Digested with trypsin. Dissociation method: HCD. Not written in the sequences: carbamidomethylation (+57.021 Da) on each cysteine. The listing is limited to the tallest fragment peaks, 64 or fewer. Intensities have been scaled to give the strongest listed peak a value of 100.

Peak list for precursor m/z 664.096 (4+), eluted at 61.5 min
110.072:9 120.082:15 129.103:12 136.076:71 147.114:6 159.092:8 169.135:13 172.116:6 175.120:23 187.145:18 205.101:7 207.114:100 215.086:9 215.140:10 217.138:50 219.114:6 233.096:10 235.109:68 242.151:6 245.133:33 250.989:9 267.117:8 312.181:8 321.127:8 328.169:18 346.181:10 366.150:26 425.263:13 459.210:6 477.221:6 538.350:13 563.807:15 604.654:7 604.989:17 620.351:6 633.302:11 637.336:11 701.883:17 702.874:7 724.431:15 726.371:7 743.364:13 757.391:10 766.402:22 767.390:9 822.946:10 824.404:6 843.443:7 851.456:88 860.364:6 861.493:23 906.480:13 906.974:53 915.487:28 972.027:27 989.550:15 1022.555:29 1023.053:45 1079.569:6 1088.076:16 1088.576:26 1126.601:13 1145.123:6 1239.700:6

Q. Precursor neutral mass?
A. 2652.355 Da, obtained as 4 × (m/z − 1.00728).

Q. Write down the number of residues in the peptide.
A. The peptide has 21 residues.

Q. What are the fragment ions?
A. 110.072 imm. H | 136.076 imm. Y | 159.092 imm. W | 175.120 y1 | 187.145 internal TL-CO | 205.101 internal MT-CO | 207.114 a2 | 215.086 internal MT-H2O | 215.140 internal TL | 217.138 internal ML-CO | 233.096 internal MT | 235.109 b2 | 242.151 y5^3 | 245.133 internal ML | 312.181 y2 | 328.169 internal LMT-H2O | 346.181 internal LMT | 366.150 b3 | 425.263 y3 | 477.221 internal MLMT | 538.350 y4 | 563.807 y8^2 | 620.351 y9^2 | 701.883 y10^2 | 724.431 y5 | 757.391 y11-H2O^2 | 766.402 y11^2 | 822.946 y12^2 | 824.404 b7 | 851.456 y13^2 | 861.493 y6 | 906.480 y14-H2O^2 | 906.974 y14-NH3^2 | 915.487 y14^2 | 972.027 y15^2 | 989.550 y7 | 1022.555 y16^2 | 1023.053 y16^2 M+1 | 1079.569 y17-NH3^2 | 1088.076 y17^2 | 1088.576 y17^2 M+1 | 1126.601 y8 | 1239.700 y9

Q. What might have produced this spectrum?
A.
- AYMLMTLQGLEYLHQHWILHR (prob. 0.99)

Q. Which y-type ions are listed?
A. y1, y2, y3, y4, y5, y6, y7, y8, y9, y10, y11, y12, y13, y14, y15, y16 and y17.

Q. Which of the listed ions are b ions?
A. b2, b3 and b7.

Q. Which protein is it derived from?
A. Cyclin-dependent kinase 7 (CDK7, P50613), residues 116 to 136.